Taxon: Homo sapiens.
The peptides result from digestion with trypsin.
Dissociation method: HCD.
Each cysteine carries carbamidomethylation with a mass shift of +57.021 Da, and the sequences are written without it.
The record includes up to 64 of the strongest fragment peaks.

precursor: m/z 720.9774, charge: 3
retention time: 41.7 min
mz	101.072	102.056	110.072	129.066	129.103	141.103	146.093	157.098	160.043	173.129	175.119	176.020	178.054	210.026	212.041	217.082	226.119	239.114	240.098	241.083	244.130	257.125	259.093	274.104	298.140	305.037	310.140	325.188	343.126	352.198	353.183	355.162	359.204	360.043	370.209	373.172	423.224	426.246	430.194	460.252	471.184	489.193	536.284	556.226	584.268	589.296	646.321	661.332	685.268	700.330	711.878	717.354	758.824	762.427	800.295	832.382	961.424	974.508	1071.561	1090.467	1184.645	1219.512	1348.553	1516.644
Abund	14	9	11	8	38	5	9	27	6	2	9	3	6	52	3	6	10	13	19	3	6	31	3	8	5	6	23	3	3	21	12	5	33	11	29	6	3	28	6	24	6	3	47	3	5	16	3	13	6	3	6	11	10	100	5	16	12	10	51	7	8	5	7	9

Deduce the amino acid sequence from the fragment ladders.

The neutral mass is 2159.910 Da for the 3+ precursor at m/z 720.9774.

y series from the C-terminal end, starting value H2O + H+ (19.018):
y1 175.119: +156.101 = R
y3 359.204: +184.085 = a gap (could be P + S, in either order)
y4 460.252: +101.048 = T
y5 589.296: +129.044 = E
y6 717.354: +128.058 = Q
y7 832.382: +115.028 = D
y8 961.424: +129.042 = E
y9 1090.467: +129.043 = E
y10 1219.512: +129.045 = E
y11 1348.553: +129.041 = E
y13 1516.644: +168.091 = a gap (could be A + P, in either order)
Last y -> MH+ (whole peptide): 644.27 = residues left unassigned

b series, N-terminal end first, starting from the mass of a proton (1.007):
b 157.098: +156.091 = a gap (could be R, or G + V, in either order)
b 244.130: +87.032 = S
b 373.172: +129.042 = E
b 430.194: +57.022 = G

The complement of y 1516.644 lies 215.09 from b 430.194: a gap (could be N + T, or Q + S, in either order)

Combined: (156.091 Da)SEG(215.09 Da)(168.091 Da)EEEEDQET(184.085 Da)R. These steps give only the mass of each gap.

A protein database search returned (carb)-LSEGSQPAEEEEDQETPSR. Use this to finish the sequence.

Gap 156.091 -> (carb)-L (156.090)
Gap 215.09 -> SQ (215.091)
Gap 168.091 -> PA (168.090)
Gap 184.085 -> PS (184.085)
The peptide's calculated mass is 2159.909 Da.

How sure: high, 99%
Interpreted peaks:
101.072	immonium Q
102.056	immonium E
129.103	a1
157.098	b1
175.119	y1
226.119	b2-18
244.130	b2
274.104	int SEG
298.140	int PAE
355.162	b3-18
359.204	y3
373.172	b3
430.194	b4
460.252	y4
556.226	int PAEEE
589.296	y5
685.268	int PAEEEE
700.330	y6-17
717.354	y6
758.824	y13(2+)
832.382	y7
961.424	y8
1090.467	y9
1219.512	y10
1348.553	y11
1516.644	y13